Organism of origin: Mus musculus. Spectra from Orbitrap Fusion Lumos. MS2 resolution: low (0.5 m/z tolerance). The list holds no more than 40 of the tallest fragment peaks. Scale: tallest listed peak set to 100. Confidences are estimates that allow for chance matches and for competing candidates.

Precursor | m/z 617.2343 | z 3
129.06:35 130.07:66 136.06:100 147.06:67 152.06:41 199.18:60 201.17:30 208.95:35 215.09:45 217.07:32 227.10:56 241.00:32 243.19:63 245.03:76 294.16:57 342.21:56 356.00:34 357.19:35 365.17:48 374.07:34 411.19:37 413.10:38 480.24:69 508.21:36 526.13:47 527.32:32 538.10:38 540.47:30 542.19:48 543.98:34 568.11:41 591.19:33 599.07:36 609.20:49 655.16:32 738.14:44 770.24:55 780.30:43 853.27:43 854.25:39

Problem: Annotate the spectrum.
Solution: 147.06 is y1 +K, 294.16 is y2 +F, 365.17 is y3 +A, 480.24 is y4 +D, 609.20 is y5 +E, 738.14 is y6 +E, 853.27 is y7 +D, 227.10 is b2 +IL, 129.06 is y1-H2O, 411.19 is b4-H3PO4, 199.18 is a2

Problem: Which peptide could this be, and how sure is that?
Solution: ILS[Phospho]DDEDEDEEDAFK - 99%